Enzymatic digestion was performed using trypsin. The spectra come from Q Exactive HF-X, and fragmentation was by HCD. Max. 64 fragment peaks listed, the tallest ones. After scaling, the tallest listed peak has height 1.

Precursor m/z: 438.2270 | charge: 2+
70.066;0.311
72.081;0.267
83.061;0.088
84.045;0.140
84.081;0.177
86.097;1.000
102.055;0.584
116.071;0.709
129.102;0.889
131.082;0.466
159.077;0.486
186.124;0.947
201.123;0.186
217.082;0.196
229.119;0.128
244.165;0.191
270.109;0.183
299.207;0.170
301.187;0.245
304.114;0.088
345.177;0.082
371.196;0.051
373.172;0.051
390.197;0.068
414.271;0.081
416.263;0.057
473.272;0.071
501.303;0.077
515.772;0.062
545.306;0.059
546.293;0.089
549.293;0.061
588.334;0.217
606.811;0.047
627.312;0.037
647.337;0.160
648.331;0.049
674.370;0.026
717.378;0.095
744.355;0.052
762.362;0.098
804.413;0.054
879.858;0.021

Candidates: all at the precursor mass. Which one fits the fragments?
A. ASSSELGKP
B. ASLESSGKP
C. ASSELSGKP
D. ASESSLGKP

It's D: ASESSLGKP. Matched b and y ion counts: 7 for A, 6 for B, 7 for C and 9 for D.

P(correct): 99%
Fragment ions:
70.066,imm(P)
84.045,imm(E-H2O)
84.081,imm(K-NH3)
86.097,imm(L/I)
102.055,imm(E)
116.071,y1
131.082,a2
159.077,b2
186.124,internal GK
201.123,internal SL
217.082,internal SE
244.165,y2
270.109,b3-H2O
299.207,internal LGK
301.187,y3
304.114,internal SES
345.177,internal SSLG
414.271,y4
501.303,y5
588.334,y6
717.378,y7
804.413,y8